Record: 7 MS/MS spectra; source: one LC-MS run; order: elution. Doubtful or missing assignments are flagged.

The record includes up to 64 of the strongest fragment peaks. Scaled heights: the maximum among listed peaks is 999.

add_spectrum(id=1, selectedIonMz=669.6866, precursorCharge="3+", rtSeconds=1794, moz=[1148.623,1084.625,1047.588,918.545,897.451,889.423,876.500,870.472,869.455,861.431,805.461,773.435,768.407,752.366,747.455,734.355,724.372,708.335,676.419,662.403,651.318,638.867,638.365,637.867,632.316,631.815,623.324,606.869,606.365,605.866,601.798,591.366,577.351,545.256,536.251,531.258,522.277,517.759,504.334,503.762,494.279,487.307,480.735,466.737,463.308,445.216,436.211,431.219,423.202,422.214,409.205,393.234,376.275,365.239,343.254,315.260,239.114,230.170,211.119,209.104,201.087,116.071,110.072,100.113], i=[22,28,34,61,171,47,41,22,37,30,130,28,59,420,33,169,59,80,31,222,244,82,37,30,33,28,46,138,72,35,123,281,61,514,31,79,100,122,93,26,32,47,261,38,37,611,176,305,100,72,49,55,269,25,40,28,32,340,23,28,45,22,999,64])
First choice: (tmt)-YEETHAELE(me)ASQK(tmt)
Probability correct: 0.90
Fragment ions: {"y1+": 376.275, "y2+": 504.334, "y3+": 591.366, "y4+": 662.403, "y5+": 805.461, "y6+": 918.545, "y7+": 1047.588, "b1+": 393.234, "b2+": 522.277, "b3+": 651.318, "b4+": 752.366, "b5+": 889.423, "b5++": 445.216, "b6++": 480.735, "b7++": 545.256, "b8++": 601.798, "y2-NH3+": 487.307, "b4-H2O+": 734.355, "b5-H2O++": 436.211, "b7-H2O++": 536.251, "a1+": 365.239, "a2+": 494.279, "a3+": 623.324, "a4+": 724.372, "a5+": 861.431, "int. AE": 201.087, "int. HA": 209.104, "int. TH-CO": 211.119, "int. TH": 239.114, "Imm-H": 110.072, "intact tag": 230.170}

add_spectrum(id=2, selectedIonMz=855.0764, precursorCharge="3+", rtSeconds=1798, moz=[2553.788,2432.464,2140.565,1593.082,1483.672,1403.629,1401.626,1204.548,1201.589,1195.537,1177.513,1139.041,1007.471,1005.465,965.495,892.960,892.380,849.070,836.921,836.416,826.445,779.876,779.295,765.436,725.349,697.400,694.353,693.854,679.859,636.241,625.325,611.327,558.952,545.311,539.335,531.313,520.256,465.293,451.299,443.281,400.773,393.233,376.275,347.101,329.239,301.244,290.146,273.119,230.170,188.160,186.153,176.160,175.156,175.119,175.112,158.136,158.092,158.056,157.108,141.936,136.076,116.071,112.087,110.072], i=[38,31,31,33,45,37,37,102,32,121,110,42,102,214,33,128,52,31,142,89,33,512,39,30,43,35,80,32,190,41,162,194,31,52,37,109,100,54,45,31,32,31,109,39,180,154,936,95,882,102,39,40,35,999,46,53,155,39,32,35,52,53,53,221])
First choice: (tmt)-VNK(tmt)EC(cam)C(cam)HGDLLE(me)C(cam)ADDR
Probability correct: 0.90
Fragment ions: {"y1+": 175.119, "y2+": 290.146, "y5+": 636.241, "y6+": 779.295, "y7+": 892.380, "y8+": 1005.465, "y10+": 1177.513, "b1+": 329.239, "b2+": 443.281, "b3++": 400.773, "b4++": 465.293, "b5++": 545.311, "b6++": 625.325, "b7++": 693.854, "b9++": 779.876, "b10++": 836.416, "b11++": 892.960, "y1-H2O+": 157.108, "y1-NH3+": 158.092, "y2-NH3+": 273.119, "a1+": 301.244, "p-H2O+++": 849.070, "int. C(cam)AD": 347.101, "Imm-H": 110.072, "Imm-R-NH3": 112.087, "intact tag": 230.170, "b10++ isotope": 836.921}

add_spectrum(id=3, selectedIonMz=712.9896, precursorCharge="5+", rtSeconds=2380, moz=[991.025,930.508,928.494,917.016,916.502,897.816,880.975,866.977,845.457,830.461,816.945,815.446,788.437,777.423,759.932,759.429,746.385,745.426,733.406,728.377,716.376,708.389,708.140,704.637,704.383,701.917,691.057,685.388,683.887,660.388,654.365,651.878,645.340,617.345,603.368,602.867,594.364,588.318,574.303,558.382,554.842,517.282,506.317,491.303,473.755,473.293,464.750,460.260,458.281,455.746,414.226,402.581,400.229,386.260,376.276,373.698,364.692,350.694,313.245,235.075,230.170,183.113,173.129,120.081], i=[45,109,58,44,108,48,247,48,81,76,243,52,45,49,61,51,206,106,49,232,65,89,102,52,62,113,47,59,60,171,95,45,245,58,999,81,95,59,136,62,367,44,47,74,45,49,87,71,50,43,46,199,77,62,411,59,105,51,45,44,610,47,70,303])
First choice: (tmt)-TEGGATVTVK(tmt)DDQVFSM(ox)NPPK(tmt)YDK(tmt) selected as M+1
Probability correct: 0.99
Fragment ions: {"y1+": 376.276, "y2+": 491.303, "y3+": 654.365, "y4++": 506.317, "y5++": 554.842, "y6++": 603.368, "y6+++": 402.581, "y7++": 660.388, "y9++": 777.423, "b2+": 460.260, "b3+": 517.282, "b4+": 574.303, "b5+": 645.340, "b6+": 746.385, "b7+": 845.457, "b10++": 701.917, "b11++": 759.429, "b12++": 816.945, "b13++": 880.975, "b14++": 930.508, "y2-H2O+": 473.293, "y6-H2O++": 594.364, "y7-NH3++": 651.878, "y9-CH4SO++": 745.426, "b6-H2O+": 728.377, "b8-H2O+": 928.494, "a5+": 617.345, "int. SM(ox)": 235.075, "int. TVK(tmt)": 558.382, "int. K(tmt)DD": 588.318, "int. K(tmt)DDQ": 716.376, "int. PK(tmt)YD": 733.406, "int. PPK(tmt)YD": 830.461, "Imm-F": 120.081, "intact tag": 230.170, "b11++ isotope": 759.932}

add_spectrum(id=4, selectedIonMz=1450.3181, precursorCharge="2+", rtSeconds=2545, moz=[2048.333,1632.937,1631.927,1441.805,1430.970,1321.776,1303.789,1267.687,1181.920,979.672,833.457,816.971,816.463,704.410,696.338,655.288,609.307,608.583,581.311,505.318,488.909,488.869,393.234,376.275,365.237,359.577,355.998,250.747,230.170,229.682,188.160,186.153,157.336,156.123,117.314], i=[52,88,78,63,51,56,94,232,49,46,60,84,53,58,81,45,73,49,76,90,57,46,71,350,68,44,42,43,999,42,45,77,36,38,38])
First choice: (tmt)-YSESVK(tmt)DAQEK(tmt)LEQAEK(tmt) selected as M+1
Probability correct: 0.99
Fragment ions: {"y1+": 376.275, "y2+": 505.318, "y4+": 704.410, "y5+": 833.457, "y7+": 1303.789, "y10+": 1631.927, "y10++": 816.463, "b1+": 393.234, "b3+": 609.307, "b4+": 696.338, "b7+": 1267.687, "a1+": 365.237, "a3+": 581.311, "intact tag": 230.170, "y10++ isotope": 816.971, "y10+ isotope": 1632.937}

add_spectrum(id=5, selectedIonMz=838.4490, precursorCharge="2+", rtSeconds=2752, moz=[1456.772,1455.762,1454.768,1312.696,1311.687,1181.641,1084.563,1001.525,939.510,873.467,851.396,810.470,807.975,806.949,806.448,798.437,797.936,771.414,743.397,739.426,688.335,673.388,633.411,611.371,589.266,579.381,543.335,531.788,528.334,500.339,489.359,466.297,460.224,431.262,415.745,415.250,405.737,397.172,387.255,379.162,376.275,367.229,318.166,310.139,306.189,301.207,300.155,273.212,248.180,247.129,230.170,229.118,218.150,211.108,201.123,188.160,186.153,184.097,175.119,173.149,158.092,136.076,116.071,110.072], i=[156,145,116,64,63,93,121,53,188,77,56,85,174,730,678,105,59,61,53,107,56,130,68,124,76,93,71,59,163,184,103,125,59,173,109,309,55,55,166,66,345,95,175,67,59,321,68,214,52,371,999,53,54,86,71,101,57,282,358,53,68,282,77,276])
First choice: (tmt)-ANLM(ox)QAEIEE(me)LR
Probability correct: 0.85
Fragment ions: {"y1+": 175.119, "y3+": 431.262, "y5+": 673.388, "y7+": 873.467, "y8+": 1001.525, "b1+": 301.207, "b2+": 415.250, "b3+": 528.334, "y1-NH3+": 158.092, "y9-CH4SO+": 1084.563, "y11-CH4SO+": 1311.687, "b4-CH4SO+": 611.371, "b5-CH4SO+": 739.426, "b6-CH4SO+": 810.470, "b7-CH4SO+": 939.510, "b9-CH4SO+": 1181.641, "a1+": 273.212, "a2+": 387.255, "a3+": 500.339, "p-CH4SO++": 806.448, "int. LM(ox)QA": 460.224, "intact tag": 230.170, "p-CH4SO++ isotope": 806.949, "y11-CH4SO+ isotope": 1312.696}

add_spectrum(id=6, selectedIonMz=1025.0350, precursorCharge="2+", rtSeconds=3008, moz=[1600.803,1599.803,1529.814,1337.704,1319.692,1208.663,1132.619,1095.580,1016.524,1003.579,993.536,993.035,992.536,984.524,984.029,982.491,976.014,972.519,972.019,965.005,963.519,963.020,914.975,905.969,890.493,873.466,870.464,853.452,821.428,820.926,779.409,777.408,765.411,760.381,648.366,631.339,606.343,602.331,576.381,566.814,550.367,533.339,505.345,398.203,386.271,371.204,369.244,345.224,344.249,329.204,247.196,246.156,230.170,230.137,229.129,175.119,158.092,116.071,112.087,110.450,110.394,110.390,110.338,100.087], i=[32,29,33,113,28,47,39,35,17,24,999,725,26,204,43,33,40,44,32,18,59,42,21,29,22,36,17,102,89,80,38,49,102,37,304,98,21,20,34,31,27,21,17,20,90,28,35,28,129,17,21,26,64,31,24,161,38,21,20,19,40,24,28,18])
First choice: (tmt)-RFDEILEASD(-h2o)GIM(ox)VAR
Probability correct: 0.60
Competing matches: (tmt)-RFDEILEAS(-h2o)DGIM(ox)VAR, probability 0.25
The peaks do not settle the modification site.
Fragment ions (best match): {"y1+": 175.119, "y2+": 246.156, "y3+": 345.224, "b1+": 386.271, "b2+": 533.339, "b3+": 648.366, "b4+": 777.408, "b5+": 890.493, "b6+": 1003.579, "b7+": 1132.619, "b8++": 602.331, "b12++": 779.409, "y1-NH3+": 158.092, "y2-NH3+": 229.129, "y9-CH4SO+": 853.452, "y10-CH4SO+": 982.491, "y11-CH4SO+": 1095.580, "y12-CH4SO+": 1208.663, "y13-CH4SO+": 1337.704, "y15-CH4SO+": 1599.803, "b3-NH3+": 631.339, "b4-NH3+": 760.381, "b5-NH3+": 873.466, "a2+": 505.345, "p-CH4SO++": 993.035, "p-NH3++": 1016.524, "Imm-R-NH3": 112.087, "intact tag": 230.170, "p-CH4SO++ isotope": 993.536, "y15-CH4SO+ isotope": 1600.803}

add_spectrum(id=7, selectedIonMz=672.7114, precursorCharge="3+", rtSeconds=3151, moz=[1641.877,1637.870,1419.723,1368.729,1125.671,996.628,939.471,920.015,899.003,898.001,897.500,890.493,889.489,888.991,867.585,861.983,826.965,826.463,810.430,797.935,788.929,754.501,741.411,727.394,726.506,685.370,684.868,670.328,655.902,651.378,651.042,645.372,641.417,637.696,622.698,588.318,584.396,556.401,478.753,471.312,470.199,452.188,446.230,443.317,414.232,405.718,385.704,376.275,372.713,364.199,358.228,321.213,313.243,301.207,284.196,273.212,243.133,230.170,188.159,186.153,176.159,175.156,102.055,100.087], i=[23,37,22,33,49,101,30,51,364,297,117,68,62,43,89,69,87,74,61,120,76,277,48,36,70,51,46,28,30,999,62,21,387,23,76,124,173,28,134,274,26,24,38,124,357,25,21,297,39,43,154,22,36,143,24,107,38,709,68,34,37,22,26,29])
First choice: (tmt)-AGLLGLLEEM(ox)RD(-h2o)DK(tmt)
Probability correct: 0.45
Competing matches: (tmt)-AGLLGLLEEM(ox)RDD(-h2o)K(tmt), probability 0.45
The peaks do not settle the modification site.
Fragment ions (best match): {"y1+": 376.275, "y3+": 588.318, "y4++": 372.713, "y5++": 446.230, "b1+": 301.207, "b2+": 358.228, "b3+": 471.312, "b4+": 584.396, "b5+": 641.417, "b6+": 754.501, "b7+": 867.585, "b8+": 996.628, "b9+": 1125.671, "y4-NH3+": 727.394, "y4-NH3++": 364.199, "y5-CH4SO++": 414.232, "y10-CH4SO+": 1368.729, "y12-NH3+": 1641.877, "a1+": 273.212, "a3+": 443.317, "a4+": 556.401, "a6+": 726.506, "p-CH4SO+++": 651.378, "int. GLL": 284.196, "Imm-E": 102.055, "intact tag": 230.170}

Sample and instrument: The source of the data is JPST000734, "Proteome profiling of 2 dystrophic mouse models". The origin of the sample is Mus musculus. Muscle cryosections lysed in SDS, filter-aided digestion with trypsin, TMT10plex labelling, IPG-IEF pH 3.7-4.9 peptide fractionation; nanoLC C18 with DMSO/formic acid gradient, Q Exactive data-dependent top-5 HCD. The digestion used trypsin. Mass spectrometer: Q Exactive. Fragmentation method: HCD.